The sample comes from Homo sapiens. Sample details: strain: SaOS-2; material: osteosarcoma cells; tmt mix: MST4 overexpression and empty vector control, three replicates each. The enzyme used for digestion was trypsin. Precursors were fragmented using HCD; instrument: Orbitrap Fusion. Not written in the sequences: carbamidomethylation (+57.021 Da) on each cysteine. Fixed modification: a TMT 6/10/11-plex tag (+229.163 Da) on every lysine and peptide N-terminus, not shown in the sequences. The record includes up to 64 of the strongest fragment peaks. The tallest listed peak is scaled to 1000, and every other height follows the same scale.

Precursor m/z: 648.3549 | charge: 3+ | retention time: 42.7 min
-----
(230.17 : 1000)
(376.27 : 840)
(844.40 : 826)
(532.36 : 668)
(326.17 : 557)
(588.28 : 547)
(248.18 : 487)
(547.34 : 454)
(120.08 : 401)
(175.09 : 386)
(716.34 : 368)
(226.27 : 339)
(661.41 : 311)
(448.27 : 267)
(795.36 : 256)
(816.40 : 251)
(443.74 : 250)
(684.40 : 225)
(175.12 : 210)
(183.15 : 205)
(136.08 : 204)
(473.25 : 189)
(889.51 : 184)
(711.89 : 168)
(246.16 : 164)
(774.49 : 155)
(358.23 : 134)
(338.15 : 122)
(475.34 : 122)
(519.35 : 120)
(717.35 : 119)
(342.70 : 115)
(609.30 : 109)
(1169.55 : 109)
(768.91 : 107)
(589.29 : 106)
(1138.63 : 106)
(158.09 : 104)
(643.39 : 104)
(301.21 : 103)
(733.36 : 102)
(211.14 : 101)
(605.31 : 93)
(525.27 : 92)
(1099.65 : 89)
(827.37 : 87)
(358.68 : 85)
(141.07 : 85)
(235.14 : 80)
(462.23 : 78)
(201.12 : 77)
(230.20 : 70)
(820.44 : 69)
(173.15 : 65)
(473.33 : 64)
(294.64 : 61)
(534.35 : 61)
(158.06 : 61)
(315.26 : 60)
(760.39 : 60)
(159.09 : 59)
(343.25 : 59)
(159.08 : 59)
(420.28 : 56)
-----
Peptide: QDDQQPLDLEGVK, secure
PTMs: only the fixed ones
Formula: C78[13C]8H141N19[15N]2O29
Matched intensity: 48%
Bonds covered: 11 of 12
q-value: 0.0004
From protein: Histone-lysine N-methyltransferase 2A (KMT2A, Q03164)
Position in protein: 1700-1712
Neutral mass: 1942.043 Da
Order not shown by the fragments: P6-L7
Fragment ions: [(230.17, "whole tag"), (326.17, "int PLD"), (358.23, "b1"), (376.27, "y1"), (473.25, "b2"), (475.34, "y2"), (532.36, "y3"), (588.28, "b3"), (643.39, "y4-H2O"), (661.41, "y4"), (716.34, "b4"), (774.49, "y5"), (816.40, "a5"), (827.37, "b5-NH3"), (844.40, "b5"), (889.51, "y6"), (1099.65, "y8")]